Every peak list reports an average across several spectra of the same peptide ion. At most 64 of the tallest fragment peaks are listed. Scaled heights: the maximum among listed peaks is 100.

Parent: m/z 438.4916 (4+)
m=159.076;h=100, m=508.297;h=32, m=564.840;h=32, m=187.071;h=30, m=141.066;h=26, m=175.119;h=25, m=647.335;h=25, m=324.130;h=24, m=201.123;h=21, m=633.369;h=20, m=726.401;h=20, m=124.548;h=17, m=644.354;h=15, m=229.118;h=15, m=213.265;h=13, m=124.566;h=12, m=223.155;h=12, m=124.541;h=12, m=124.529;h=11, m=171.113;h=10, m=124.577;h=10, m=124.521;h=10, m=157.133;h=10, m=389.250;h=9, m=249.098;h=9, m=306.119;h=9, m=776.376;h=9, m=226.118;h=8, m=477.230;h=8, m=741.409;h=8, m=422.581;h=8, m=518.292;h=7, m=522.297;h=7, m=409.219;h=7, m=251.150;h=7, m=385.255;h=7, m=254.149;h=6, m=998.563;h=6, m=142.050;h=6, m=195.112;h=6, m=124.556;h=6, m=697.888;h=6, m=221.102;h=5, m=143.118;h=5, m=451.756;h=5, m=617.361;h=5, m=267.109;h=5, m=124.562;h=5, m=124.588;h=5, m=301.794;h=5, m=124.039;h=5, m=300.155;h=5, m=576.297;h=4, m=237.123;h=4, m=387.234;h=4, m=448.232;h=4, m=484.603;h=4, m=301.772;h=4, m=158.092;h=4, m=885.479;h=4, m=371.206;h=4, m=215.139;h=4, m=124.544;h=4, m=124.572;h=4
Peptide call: DALGEHILERVETIR
Match confidence: 99%
Backbone bonds with an ion: 12 of 14; Source protein: Phosphoenolpyruvate carboxylase (ppc, P00864); Location: 25-39; Species: Escherichia coli
Labelled peaks: y1 175.119 | y3 389.250 | y4 518.292 | y5 617.361 | y6²⁺ 387.234 | y7²⁺ 451.756 | y8²⁺ 508.297 | y9²⁺ 564.840 | y10²⁺ 633.369 | y10³⁺ 422.581 | y11²⁺ 697.888 | y12²⁺ 726.401 | y12³⁺ 484.603 | y13³⁺ 522.297 | b2 187.071 | b3 300.155 | y1-NH3 158.092 | y7-NH3 885.479 | y8-NH3 998.563 | a2 159.076 | internal LG-CO 143.118 | internal LG 171.113 | internal VE-CO 201.123 | internal TI 215.139 | internal HI-CO 223.155 | internal VE 229.118 | internal EH-H2O 249.098 | internal HI 251.150 | internal EH 267.109 | internal GEH-H2O 306.119 | internal GEH 324.130

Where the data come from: This one is from Escherichia coli. MS/MS fragmentation: HCD.